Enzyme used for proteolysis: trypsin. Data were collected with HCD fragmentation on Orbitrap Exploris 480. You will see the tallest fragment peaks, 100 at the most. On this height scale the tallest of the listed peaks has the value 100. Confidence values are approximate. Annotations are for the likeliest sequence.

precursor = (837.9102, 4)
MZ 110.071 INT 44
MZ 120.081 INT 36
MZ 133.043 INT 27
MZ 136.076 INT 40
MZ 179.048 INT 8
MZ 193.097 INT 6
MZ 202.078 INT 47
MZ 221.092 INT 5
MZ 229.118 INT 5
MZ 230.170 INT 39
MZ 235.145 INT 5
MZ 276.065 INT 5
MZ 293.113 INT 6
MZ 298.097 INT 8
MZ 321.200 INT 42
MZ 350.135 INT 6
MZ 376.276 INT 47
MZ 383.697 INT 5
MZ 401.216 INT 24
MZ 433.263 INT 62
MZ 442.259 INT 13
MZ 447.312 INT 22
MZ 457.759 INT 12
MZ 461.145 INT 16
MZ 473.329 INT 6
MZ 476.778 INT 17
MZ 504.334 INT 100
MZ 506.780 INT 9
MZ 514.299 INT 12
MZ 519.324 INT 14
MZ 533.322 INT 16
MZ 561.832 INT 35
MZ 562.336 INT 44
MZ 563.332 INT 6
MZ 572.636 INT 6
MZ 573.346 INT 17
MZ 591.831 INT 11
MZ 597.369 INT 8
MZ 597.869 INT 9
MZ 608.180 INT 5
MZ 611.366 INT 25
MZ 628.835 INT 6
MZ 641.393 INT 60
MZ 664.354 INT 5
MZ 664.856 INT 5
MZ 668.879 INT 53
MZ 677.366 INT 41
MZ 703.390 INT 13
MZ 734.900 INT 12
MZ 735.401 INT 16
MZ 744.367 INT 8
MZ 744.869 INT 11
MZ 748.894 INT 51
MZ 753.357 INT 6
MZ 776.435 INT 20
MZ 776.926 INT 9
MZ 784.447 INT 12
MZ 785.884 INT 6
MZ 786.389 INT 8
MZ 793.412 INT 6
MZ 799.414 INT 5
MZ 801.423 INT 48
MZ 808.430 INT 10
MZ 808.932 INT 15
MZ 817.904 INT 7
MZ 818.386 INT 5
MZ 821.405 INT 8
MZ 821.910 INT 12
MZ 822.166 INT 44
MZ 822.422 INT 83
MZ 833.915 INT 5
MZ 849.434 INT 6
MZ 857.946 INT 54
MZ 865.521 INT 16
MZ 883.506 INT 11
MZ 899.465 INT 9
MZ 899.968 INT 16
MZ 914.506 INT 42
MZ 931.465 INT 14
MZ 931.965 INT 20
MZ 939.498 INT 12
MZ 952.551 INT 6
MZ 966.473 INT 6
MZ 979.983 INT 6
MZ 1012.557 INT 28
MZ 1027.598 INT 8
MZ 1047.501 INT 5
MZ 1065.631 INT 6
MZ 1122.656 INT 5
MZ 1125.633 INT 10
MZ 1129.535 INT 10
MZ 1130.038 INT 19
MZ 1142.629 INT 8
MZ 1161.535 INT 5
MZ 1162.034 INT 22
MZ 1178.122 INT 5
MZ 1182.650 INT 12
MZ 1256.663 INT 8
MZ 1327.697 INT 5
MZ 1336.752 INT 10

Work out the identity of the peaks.
- 376.276: y_1 +K[TMT6plex]
- 447.312: y_2 +A
- 504.334: y_3 +G
- 641.393: y_4 +H
- 321.200: y_4++
- 801.423: y_5 +C[Carbamidomethyl]
- 401.216: y_5++
- 914.506: y_6 +L
- 457.759: y_6++
- 1027.598: y_7 +I
- 514.299: y_7++
- 1142.629: y_8 +D
- 1256.663: y_9 +N
- 628.835: y_9++
- 1327.697: y_10 +A
- 664.354: y_10++
- 744.367: y_11++ +C[Carbamidomethyl]
- 865.521: b_3 +[TMT6plex]-K[TMT6plex]YD
- 433.263: b_3++
- 952.551: b_4 +S
- 476.778: b_4++
- 1065.631: b_5 +I
- 533.322: b_5++
- 1122.656: b_6 +G
- 561.832: b_6++
- 611.366: b_7++ +V
- 1336.752: b_8 +D
- 668.879: b_8++
- 748.894: b_9++ +C[Carbamidomethyl]
- 822.422: b_10++ +F
- 857.946: b_11++ +A
- 931.465: b_12++ +M[Oxidation]
- 1161.535: b_16++
- 849.434: b_11-NH3++
- 229.118: DI internal
- 276.065: DC[Carbamidomethyl] internal
- 298.097: C[Carbamidomethyl]H internal
- 461.145: C[Carbamidomethyl]AND internal
- 110.071: immonium H
- 120.081: immonium F
- 133.043: immonium C(cam)
- 136.076: immonium Y
- 230.170: whole tag
- 562.336: b_6++ isotope
- 664.856: y_10++ isotope
- 744.869: y_11++ isotope
- 931.965: b_12++ isotope

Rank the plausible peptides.
[TMT6plex]-K[TMT6plex]YDSIGVDC[Carbamidomethyl]FAM[Oxidation]C[Carbamidomethyl]ANDILC[Carbamidomethyl]HGAK[TMT6plex] 0.90

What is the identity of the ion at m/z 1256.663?
The ion at m/z 1256.663 is y_9, corresponding to the last 9 residues (NDILCHGAK), charge 1+.